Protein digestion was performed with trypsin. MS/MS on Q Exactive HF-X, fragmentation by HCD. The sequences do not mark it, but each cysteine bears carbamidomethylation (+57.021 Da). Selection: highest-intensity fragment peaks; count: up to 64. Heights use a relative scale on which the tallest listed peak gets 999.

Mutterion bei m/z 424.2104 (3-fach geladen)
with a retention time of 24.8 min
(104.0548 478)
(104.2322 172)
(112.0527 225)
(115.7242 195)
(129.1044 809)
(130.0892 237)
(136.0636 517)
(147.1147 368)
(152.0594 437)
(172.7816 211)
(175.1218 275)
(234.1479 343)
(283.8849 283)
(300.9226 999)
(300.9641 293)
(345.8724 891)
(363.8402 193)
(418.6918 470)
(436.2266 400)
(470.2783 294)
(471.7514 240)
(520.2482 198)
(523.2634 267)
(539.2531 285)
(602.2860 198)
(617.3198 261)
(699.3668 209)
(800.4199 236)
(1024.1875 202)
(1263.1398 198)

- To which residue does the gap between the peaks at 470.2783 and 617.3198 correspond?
  The gap comes to 147.0415. The residue that fits is methionine (M) with oxidation, residue mass 147.0354.

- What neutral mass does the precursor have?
  The calculation (m/z − 1.00728) × 3 returns 1269.609 Da.

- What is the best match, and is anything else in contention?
  1. KVNQM(ox)MSAMSK (85%)
2. KVNQMM(ox)SAMSK (10%)

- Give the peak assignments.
  129.10 y1-H2O
104.05 Imm-M
436.23 y4
147.11 y1
234.15 y2
470.28 b4
523.26 y5
617.32 b5
130.09 y1-NH3

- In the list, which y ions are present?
  y1, y2, y4 and y5.